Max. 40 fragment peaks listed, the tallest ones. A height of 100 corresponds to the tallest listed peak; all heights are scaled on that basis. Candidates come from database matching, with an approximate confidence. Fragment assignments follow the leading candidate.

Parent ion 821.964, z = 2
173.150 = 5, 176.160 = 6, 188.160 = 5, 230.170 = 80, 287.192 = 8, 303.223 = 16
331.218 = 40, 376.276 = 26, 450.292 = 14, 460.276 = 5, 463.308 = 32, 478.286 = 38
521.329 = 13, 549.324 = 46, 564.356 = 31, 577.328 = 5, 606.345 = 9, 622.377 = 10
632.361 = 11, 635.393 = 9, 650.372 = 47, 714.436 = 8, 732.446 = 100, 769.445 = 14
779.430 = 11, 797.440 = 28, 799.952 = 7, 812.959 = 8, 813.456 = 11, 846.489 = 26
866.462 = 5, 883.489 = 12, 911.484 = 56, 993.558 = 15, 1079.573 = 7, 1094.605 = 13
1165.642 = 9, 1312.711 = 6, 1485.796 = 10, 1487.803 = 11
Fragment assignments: 732.446 y5; 230.170 cleaved tag; 911.484 b6; 650.372 b4; 549.324 b3; 331.218 b1; 478.286 b2; 463.308 y2; 564.356 y3; 797.440 b5; 846.489 y6; 376.276 y1; 303.223 a1; 993.558 y7; 769.445 a5; 450.292 a2; 1094.605 y8; 521.329 a3; 883.489 a6; 813.456 p-NH3^2; 632.361 b4-H2O; 779.430 b5-H2O; 622.377 a4; 635.393 y4; 1165.642 y9; 812.959 p-H2O^2; 714.436 y5-H2O; 1079.573 b8; 1312.711 y10; 460.276 b2-H2O
Peptide: [TMT6plex]-TFATFNPATSK[TMT6plex], probability 0.99
Chemical formula: C70[13C]8H121N15[15N]2O21
Monoisotopic mass: 1641.9132 Da
Share of listed intensity explained: 91%
Cleavages seen: 10 of 10
Order not fixed by the main ion series: none

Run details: Organism of origin: Drosophila melanogaster. Conditions of this sample: run type: fraction series; strain: w1118; material: thorax (skeletal muscle), male; mixed conditions: age 1 week and 8 weeks; fraction: 9. Peptides were generated by digestion with trypsin. Which instrument and fragmentation? Orbitrap Fusion and HCD.